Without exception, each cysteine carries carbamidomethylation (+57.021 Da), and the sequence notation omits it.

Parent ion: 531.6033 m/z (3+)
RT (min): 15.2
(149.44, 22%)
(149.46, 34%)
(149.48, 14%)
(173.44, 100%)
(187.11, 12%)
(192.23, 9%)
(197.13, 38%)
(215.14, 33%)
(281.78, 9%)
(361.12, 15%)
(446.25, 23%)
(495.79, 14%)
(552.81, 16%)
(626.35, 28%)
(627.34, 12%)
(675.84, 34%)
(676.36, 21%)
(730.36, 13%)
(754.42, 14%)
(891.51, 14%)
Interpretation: EIDMNVHKGEHKR
P(correct): 90%
Intensity explained: 40% | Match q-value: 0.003 | Species: Fusobacterium nucleatum | Stretches of unproven order: E1-I2, D3-M4, G9-R13
Interpreted peaks:
* 215.14 = a2
* 361.12 = internal-DMN
* 446.25 = y7^2
* 495.79 = y8^2
* 552.81 = y9^2
* 626.35 = y5
* 675.84 = y11^2
* 754.42 = y6
* 891.51 = y7

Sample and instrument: The sample derives from Fusobacterium nucleatum subsp. nucleatum ATCC 23726. Recorded for this sample: strain: ATCC 23726. The protease here was trypsin. Run on Orbitrap Fusion, fragmented with HCD.